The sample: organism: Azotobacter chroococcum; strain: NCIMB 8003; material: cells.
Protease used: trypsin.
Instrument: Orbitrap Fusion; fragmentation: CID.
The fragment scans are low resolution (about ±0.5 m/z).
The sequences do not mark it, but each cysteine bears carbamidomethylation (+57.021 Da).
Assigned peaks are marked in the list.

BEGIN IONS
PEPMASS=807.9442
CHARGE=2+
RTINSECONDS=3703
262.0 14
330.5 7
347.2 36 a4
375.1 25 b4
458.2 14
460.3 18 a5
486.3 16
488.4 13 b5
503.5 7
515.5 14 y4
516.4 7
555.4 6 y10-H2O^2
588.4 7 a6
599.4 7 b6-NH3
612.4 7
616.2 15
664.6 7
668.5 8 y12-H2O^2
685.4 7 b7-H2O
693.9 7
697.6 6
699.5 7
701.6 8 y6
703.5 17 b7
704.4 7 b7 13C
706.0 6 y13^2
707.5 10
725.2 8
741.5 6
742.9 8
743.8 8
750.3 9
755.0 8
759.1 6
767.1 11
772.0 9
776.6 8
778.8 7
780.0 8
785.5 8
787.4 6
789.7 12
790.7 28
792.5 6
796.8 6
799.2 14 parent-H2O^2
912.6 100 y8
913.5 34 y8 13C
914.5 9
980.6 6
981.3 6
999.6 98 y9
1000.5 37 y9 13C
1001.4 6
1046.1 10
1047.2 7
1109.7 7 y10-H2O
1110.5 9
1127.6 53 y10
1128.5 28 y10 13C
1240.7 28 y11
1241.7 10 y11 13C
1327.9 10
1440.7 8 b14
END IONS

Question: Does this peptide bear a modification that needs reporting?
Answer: No, nothing to report.

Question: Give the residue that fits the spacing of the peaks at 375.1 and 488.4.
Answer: The match is leucine or isoleucine (L/I): gap 113.3, residue mass 113.1.

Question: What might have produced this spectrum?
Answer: FGGIIQSPNGENLLR (prob. 99%)

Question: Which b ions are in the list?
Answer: b4, b5, b7 and b14.